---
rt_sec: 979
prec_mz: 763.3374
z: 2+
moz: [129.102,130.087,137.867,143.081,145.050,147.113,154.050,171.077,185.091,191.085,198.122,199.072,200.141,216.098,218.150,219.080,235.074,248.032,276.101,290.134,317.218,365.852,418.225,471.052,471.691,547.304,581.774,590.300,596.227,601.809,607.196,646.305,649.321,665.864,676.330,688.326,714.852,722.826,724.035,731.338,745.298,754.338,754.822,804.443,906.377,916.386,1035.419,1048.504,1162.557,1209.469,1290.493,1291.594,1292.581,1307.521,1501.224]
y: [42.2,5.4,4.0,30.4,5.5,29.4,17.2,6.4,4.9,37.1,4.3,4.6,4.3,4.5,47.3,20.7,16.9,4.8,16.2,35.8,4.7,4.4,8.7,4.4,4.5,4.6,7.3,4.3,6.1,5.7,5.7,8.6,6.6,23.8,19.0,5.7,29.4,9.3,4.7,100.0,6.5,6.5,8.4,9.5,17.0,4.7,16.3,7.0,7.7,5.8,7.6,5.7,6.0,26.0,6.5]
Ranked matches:
1) SM(ox)ENEDKEETVAK (99%)
Mods: oxidation on M2; Formula: C60H100N16O28S; Theoretical neutral mass: 1524.6614 Da; Matched intensity: 45%; Organism: Homo sapiens
Matched peaks: 147.11 y1, 218.15 y2, 317.22 y3, 547.30 y5, 804.44 y7, 1048.50 y9, 1162.56 y10, 581.77 y10^2, 1291.59 y11, 646.31 y11^2, 235.07 b2, 607.20 b5, 1209.47 b10, 129.10 y1-H2O, 130.09 y1-NH3, 200.14 y2-H2O, 171.08 b2-CH4SO, 596.23 b10-H2O^2, 731.34 precursor-CH4SO^2, 754.34 precursor-H2O^2, 754.82 precursor-NH3^2

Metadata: Organism(s): Homo sapiens. The sample: material: cultured cells; medium: RPMI 1640 with 10% fetal calf serum. Enzyme: trypsin. Peptide fragmentation: HCD.